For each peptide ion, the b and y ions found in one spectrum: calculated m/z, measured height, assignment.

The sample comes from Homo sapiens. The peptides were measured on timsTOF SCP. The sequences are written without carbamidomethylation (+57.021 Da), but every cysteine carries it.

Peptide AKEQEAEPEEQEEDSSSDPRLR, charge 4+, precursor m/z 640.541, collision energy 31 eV
271.182(823) (y4^2)
288.203(398) (y2)
329.164(524) (b6^2)
372.212(428) (y6^2)
393.685(480) (b7^2)
442.211(727) (b8^2)
457.241(316) (b4)
459.244(325) (y8^2)
506.733(693) (b9^2)
516.757(381) (y9^2)
541.357(286) (y4)
571.254(506) (b10^2)
581.278(177) (y10^2)
586.283(1000) (b5)
645.800(433) (y11^2)
656.384(524) (y5)
657.320(385) (b6)
699.805(649) (b12^2)
709.829(636) (y12^2)
774.350(437) (y13^2)
786.363(641) (b7)
838.872(368) (y14^2)
887.398(688) (y15^2)
917.480(221) (y8)
1141.501(463) (b10)

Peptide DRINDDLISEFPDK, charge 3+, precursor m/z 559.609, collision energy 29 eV
262.140(715) (y2)
307.648(478) (b5^2)
359.193(402) (y3)
365.162(354) (b6^2)
385.219(422) (b3)
418.213(233) (y7^2)
478.246(285) (b8^2)
499.262(333) (b4)
506.261(241) (y4)
521.762(478) (b9^2)
614.289(185) (b5)
635.304(245) (y5)
722.336(1000) (y6)
729.316(663) (b6)
835.420(333) (y7)
842.400(687) (b7)
948.504(422) (y8)
955.484(40) (b8)

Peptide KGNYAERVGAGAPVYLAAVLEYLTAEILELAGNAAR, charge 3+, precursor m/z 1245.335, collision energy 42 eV
317.193(845) (y3)
488.254(602) (b9^2)
488.258(980) (y5)
559.295(1000) (y6)
672.379(952) (y7)
914.505(553) (y9)
1147.102(650) (b22^2)
1156.632(622) (y11)
1227.669(592) (y12)
1588.355(398) (b30^2)
1652.385(942) (b32^2)

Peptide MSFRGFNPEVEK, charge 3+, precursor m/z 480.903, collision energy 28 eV
276.155(562) (y2)
301.163(1000) (y5^2)
375.224(346) (y3)
469.221(498) (b8^2)
522.249(244) (b4)
601.319(189) (y5)
655.330(438) (y11^2)
726.339(406) (b6)
840.382(447) (b7)

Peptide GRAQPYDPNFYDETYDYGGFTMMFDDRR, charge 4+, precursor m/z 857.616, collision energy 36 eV
413.226(296) (b4)
573.770(635) (b10^2)
655.302(783) (b11^2)
673.342(565) (b6)
777.336(1000) (b13^2)
788.369(383) (b7)
805.840(913) (y13^2)
885.421(383) (b8)
887.372(913) (y14^2)
937.895(896) (y15^2)
1059.930(826) (y17^2)
1141.462(461) (y18^2)
1146.533(574) (b10)

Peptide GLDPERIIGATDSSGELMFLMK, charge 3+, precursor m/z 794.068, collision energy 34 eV
278.153(657) (y2)
286.140(514) (b3)
383.193(335) (b4)
391.214(453) (b7^2)
391.237(224) (y3)
391.719(490) (y6^2)
447.756(437) (b8^2)
484.751(612) (y8^2)
511.785(1000) (b10^2)
528.267(519) (y9^2)
538.306(690) (y4)
562.309(502) (b11^2)
619.822(453) (b12^2)
663.338(666) (b13^2)
668.336(265) (b6)
669.346(310) (y5)
679.820(257) (y12^2)
706.854(808) (b14^2)
715.339(506) (y13^2)
781.420(220) (b7)
782.430(583) (y6)
799.886(784) (b16^2)
800.391(486) (y15^2)
856.429(445) (b17^2)
856.934(326) (y16^2)
894.504(253) (b8)
911.473(114) (y7)
921.949(392) (b18^2)
951.526(257) (b9)
968.494(567) (y8)
995.483(441) (b19^2)
1022.563(273) (b10)
1048.032(396) (y19^2)
1052.025(339) (b20^2)
1055.526(355) (y9)
1105.545(273) (y20^2)
1123.611(253) (b11)
1142.558(392) (y10)
1238.638(102) (b12)
1257.585(294) (y11)
1325.670(176) (b13)
1358.633(106) (y12)

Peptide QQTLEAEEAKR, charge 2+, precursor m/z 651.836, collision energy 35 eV
257.124(322) (b2)
303.214(400) (y2)
358.172(204) (b3)
374.251(298) (y3)
471.256(255) (b4)
503.294(376) (y4)
600.299(467) (b5)
632.336(518) (y5)
671.336(196) (b6)
703.373(533) (y6)
832.416(1000) (y7)
945.500(224) (y8)
1046.548(298) (y9)

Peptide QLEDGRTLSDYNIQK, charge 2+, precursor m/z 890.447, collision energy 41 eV
275.171(1000) (y2)
388.255(963) (y3)
543.241(431) (b5)
665.362(83) (y5)
780.389(183) (y6)
1115.533(321) (b10)